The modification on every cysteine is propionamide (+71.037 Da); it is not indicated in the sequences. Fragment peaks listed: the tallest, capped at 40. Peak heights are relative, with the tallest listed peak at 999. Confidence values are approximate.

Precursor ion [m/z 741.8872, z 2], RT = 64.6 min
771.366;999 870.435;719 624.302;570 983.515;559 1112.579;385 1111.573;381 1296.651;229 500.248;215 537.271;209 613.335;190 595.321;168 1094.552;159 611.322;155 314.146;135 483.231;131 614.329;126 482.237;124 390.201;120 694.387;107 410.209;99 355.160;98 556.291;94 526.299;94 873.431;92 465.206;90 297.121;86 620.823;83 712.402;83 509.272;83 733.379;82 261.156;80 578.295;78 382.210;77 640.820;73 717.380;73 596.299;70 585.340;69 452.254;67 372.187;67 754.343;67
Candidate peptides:
1) SVGQQLVFSFNEK: 0.99
Chemical formula: C67H103N17O21; Mass error: +5.7 ppm; Explained intensity: 81%; Bond coverage: 8 of 12; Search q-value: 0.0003; Observed mass: 1481.760 Da; Peptide ends: one end was not made by the enzyme
Assigned peaks: 314.146 -> int(GQQ) | 355.160 -> b4-NH3 | 372.187 -> b4 | 390.201 -> y3 | 482.237 -> b5-H2O | 500.248 -> b5 | 537.271 -> y4 | 556.291 -> y9²⁺ | 595.321 -> b6-H2O | 596.299 -> b6-NH3 | 611.322 -> y10-H2O²⁺ | 613.335 -> b6 | 624.302 -> y5 | 694.387 -> b7-H2O | 712.402 -> b7 | 733.379 -> p-NH3²⁺ | 754.343 -> y6-NH3 | 771.366 -> y6 | 870.435 -> y7 | 983.515 -> y8 | 1094.552 -> y9-NH3 | 1111.573 -> y9 | 1112.579 -> y9 M+1 | 1296.651 -> y11

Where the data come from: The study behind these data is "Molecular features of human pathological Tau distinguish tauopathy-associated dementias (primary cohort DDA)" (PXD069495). organism=Homo sapiens. Experimental condition: material: cerebral cortex; clinical group: chronic traumatic encephalopathy; extract: sarkosyl-insoluble fraction. Proteins were subjected to digestion with trypsin. These spectra were measured on timsTOF Pro.